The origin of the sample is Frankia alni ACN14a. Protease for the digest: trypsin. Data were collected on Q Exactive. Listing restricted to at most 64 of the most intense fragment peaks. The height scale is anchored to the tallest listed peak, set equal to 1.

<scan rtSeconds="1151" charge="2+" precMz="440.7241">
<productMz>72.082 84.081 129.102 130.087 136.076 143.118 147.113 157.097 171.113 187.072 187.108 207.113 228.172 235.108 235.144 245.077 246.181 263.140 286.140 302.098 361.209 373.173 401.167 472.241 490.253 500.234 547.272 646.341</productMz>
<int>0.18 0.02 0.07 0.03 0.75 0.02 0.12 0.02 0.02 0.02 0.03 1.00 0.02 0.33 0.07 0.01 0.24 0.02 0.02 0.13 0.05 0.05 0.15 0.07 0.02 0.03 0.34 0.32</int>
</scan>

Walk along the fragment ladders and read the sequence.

The neutral mass calculated from the precursor m/z 440.7241 and charge 2+ is 879.434 Da.

Reading from the C-terminal end, the y series starts at water plus a proton (19.018):
y1 147.113: +128.095 = K
y2 246.181: +99.068 = V
y3 361.209: +115.028 = D
y4 490.253: +129.044 = E
y5 547.272: +57.019 = G
y6 646.341: +99.069 = V
Gap between the last y ion and the whole peptide (MH+): 234.10 = a gap that may be A + Y, or F + S, or H + P (this step gives no order)

The steps fix [234.10 Da]VGEDVK, where a mass stands for residues that they leave open.

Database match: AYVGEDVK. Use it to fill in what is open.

234.10 Da is AY, whose residues add up to 234.100.
Its calculated mass is 879.434 Da, and the precursor gives 879.434.

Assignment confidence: confident
Peak assignments:
72.082 → imm. V
84.081 → imm. K-NH3
129.102 → y1-H2O
130.087 → y1-NH3
136.076 → imm. Y
147.113 → y1
157.097 → VG internal
187.072 → GE internal
207.113 → a2
228.172 → y2-H2O
235.108 → b2
235.144 → YV-CO internal
245.077 → ED internal
246.181 → y2
263.140 → YV internal
286.140 → VGE internal
302.098 → GED internal
361.209 → y3
401.167 → VGED internal
472.241 → y4-H2O
490.253 → y4
547.272 → y5
646.341 → y6